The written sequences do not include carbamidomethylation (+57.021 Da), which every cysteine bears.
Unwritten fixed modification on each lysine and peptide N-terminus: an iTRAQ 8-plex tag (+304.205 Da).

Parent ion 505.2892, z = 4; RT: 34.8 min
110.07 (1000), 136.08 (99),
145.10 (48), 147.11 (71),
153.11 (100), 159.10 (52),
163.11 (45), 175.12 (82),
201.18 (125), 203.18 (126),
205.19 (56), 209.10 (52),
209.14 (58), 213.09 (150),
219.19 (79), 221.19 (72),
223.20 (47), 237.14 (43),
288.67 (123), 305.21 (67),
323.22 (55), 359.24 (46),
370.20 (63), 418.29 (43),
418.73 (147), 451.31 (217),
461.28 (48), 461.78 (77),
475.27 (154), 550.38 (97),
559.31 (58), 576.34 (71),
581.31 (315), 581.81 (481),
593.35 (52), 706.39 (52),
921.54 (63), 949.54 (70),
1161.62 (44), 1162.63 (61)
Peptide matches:
1) RDYPLPDVAHVK | 90%
Elemental formula: C78[13C]14H148N24[15N]2O24; Precursor mass error: -14.5 ppm; Explained intensity: 61%; Bond coverage: 7 of 11; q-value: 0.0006; Order not shown by the fragments: R1-D2, P6-D7, V8-H10
Identified fragments: Imm-H (110.07), Imm-Y (136.08), int AH (209.10), int HV-CO (209.14), int PD (213.09), int HV (237.14), b2++ (288.67), b3++ (370.20), b4++ (418.73), y1 (451.31), b5++ (475.27), y2 (550.38), b2-NH3 (559.31), b2 (576.34), b7++ (581.31), a5 (921.54), b5 (949.54), b7 (1161.62), b7 isotope (1162.63)

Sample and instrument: This sample is of Capra hircus origin. Sample conditions: strain: Anhui white goat; material: ovary; itraq mix: prepubertal and pubertal ovaries. Proteins were subjected to digestion with trypsin. Instrument = Q Exactive HF.